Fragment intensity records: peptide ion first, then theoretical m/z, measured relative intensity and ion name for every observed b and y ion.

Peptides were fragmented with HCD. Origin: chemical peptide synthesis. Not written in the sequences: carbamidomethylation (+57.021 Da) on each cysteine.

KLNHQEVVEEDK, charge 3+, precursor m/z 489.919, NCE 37
(147.11, 63.0) = y1
(247.15, 26.0) = b4²⁺
(262.14, 100.0) = y2
(311.18, 16.4) = b5²⁺
(375.70, 45.2) = b6²⁺
(391.18, 38.4) = y3
(425.23, 23.3) = b7²⁺
(493.29, 41.1) = b4
(520.22, 49.3) = y4
(556.76, 17.8) = y9²⁺
(613.79, 5.5) = y10²⁺
(619.29, 56.2) = y5
(621.35, 6.8) = b5
(670.33, 5.5) = y11²⁺
(718.36, 32.9) = y6
(750.39, 13.7) = b6
(847.40, 20.6) = y7
(849.46, 15.1) = b7
(975.46, 13.7) = y8

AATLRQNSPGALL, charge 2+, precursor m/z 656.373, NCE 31
(143.08, 14.0) = b2
(244.13, 61.0) = b3
(357.21, 15.0) = b4
(478.27, 8.0) = y9²⁺
(534.81, 8.0) = y10²⁺
(585.34, 7.0) = y11²⁺
(939.50, 6.0) = b9
(955.53, 100.0) = y9
(1068.62, 16.0) = y10
(1169.66, 7.0) = y11

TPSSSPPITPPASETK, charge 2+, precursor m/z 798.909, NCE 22
(147.11, 2.0) = y1
(199.11, 8.0) = b2
(248.16, 8.0) = y2
(286.14, 4.0) = b3
(373.17, 10.0) = b4
(377.20, 1.0) = y3
(460.20, 69.0) = b5
(464.24, 3.0) = y4
(557.26, 4.0) = b6
(569.31, 100.0) = y11²⁺
(612.83, 8.0) = y12²⁺
(632.33, 2.0) = y6
(699.86, 6.0) = y14²⁺
(729.38, 56.0) = y7
(748.39, 15.0) = y15²⁺
(767.39, 12.0) = b8
(830.43, 19.0) = y8
(868.44, 33.0) = b9
(943.51, 1.0) = y9
(1040.56, 18.0) = y10
(1133.58, 2.0) = b12
(1137.61, 99.0) = y11
(1224.65, 13.0) = y12
(1311.68, 5.0) = y13
(1349.66, 4.0) = b14
(1398.71, 5.0) = y14
(1450.71, 2.0) = b15

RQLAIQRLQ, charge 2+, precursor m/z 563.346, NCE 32
(147.08, 39.0) = y1
(260.16, 12.0) = y2
(285.17, 18.0) = b2
(398.25, 19.0) = b3
(416.26, 14.0) = y3
(433.77, 99.0) = b7²⁺
(469.29, 62.0) = b4
(490.31, 15.0) = b8²⁺
(544.32, 8.0) = y4
(582.37, 100.0) = b5
(657.40, 16.0) = y5
(710.43, 38.0) = b6
(728.44, 39.0) = y6
(841.53, 77.0) = y7
(969.58, 97.0) = y8

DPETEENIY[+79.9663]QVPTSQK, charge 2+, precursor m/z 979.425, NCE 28
(213.09, 4.0) = b2
(342.13, 16.0) = b3
(362.20, 10.0) = y3
(443.18, 13.0) = b4
(560.30, 100.0) = y5
(572.22, 4.0) = b5
(659.37, 14.0) = y6
(701.26, 12.0) = b6
(787.43, 3.0) = y7
(815.31, 10.0) = b7
(928.39, 13.0) = b8
(1030.46, 24.0) = y8
(1143.54, 6.0) = y9
(1171.42, 4.0) = b9
(1257.59, 13.0) = y10
(1299.48, 4.0) = b10
(1386.63, 5.0) = y11
(1398.55, 12.0) = b11
(1515.67, 5.0) = y12
(1616.72, 5.0) = y13

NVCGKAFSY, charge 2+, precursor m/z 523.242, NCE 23
(182.08, 13.0) = y1
(214.12, 32.0) = b2
(269.11, 12.0) = y2
(374.15, 8.0) = b3
(416.69, 9.0) = y7²⁺
(432.71, 2.0) = b8²⁺
(466.22, 11.0) = y8²⁺
(615.31, 1.0) = y5
(630.30, 2.0) = b6
(672.34, 21.0) = y6
(777.37, 10.0) = b7
(832.37, 100.0) = y7
(864.40, 9.0) = b8

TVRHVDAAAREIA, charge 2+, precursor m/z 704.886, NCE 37
(201.12, 12.0) = b2
(354.69, 9.0) = b6²⁺
(357.22, 39.0) = b3
(390.21, 11.0) = b7²⁺
(425.73, 21.0) = b8²⁺
(526.78, 18.0) = y10²⁺
(539.30, 23.0) = b10²⁺
(603.82, 18.0) = b11²⁺
(604.83, 14.0) = y11²⁺
(630.36, 16.0) = y6
(654.36, 7.0) = y12²⁺
(701.39, 100.0) = y7
(708.38, 82.0) = b6
(816.42, 41.0) = y8
(850.45, 12.0) = b8
(915.49, 25.0) = y9
(921.49, 11.0) = b9
(1052.55, 41.0) = y10

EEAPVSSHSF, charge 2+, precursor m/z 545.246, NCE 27
(166.09, 1.0) = y1
(253.12, 3.0) = y2
(259.09, 23.0) = b2
(330.13, 8.0) = b3
(380.68, 100.0) = y7²⁺
(390.18, 6.0) = y3
(416.20, 19.0) = y8²⁺
(477.21, 8.0) = y4
(564.24, 42.0) = y5
(663.31, 13.0) = y6
(760.36, 62.0) = y7
(831.40, 21.0) = y8